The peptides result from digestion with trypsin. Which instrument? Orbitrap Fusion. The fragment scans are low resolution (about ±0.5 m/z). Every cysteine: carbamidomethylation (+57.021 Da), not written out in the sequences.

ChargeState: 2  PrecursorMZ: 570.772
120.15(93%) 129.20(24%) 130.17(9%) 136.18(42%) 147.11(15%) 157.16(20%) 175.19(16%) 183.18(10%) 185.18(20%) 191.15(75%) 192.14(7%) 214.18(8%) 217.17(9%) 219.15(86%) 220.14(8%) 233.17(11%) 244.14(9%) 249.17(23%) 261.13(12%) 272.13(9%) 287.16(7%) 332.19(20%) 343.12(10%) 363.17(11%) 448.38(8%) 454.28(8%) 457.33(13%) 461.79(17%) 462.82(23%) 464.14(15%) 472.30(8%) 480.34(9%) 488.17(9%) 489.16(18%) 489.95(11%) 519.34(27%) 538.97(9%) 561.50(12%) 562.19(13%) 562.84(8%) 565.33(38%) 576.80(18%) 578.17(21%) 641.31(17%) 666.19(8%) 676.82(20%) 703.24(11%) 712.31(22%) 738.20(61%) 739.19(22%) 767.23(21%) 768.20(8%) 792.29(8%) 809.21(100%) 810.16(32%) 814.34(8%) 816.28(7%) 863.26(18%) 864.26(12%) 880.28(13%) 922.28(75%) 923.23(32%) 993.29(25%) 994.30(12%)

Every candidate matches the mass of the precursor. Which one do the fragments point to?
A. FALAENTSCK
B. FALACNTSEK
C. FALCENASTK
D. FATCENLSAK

B = FALACNTSEK. The b and y ions that match come to 9 for A, 13 for B, 9 for C and 8 for D.

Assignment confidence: 0.99
Fragment ions: 147.11 y1; 191.15 a2; 219.15 b2; 332.19 b3; 363.17 y3; 461.79 y8 2+; 464.14 y4; 578.17 y5; 738.20 y6; 739.19 y6 isotope; 809.21 y7; 810.16 y7 isotope; 922.28 y8; 923.23 y8 isotope; 993.29 y9